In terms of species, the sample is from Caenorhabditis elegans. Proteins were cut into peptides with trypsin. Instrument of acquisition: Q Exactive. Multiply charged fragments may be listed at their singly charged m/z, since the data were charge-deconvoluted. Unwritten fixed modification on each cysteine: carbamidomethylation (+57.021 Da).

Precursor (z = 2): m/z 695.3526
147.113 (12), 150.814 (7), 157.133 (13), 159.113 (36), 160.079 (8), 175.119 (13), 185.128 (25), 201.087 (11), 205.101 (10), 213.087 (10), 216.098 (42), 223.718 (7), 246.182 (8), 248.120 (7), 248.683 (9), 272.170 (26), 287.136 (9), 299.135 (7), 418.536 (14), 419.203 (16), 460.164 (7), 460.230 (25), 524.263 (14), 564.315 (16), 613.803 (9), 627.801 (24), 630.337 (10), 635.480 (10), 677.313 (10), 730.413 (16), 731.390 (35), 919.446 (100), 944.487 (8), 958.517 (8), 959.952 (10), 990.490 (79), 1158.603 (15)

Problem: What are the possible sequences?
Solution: LASQAGMTGIGMPR - 0.99

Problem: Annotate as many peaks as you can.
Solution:
157.133	a2
175.119	y1
185.128	b2
216.098	internal-SQ
272.170	y2
287.136	internal-ASQ
460.230	y4
630.337	y6
731.390	y7
919.446	y9
990.490	y10

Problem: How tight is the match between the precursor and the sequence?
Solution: Taking 695.3525 as the calculated m/z, the error equals +0.1 ppm.

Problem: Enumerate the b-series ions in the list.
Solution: b2.

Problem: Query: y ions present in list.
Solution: y1, y2, y4, y6, y7, y9 and y10.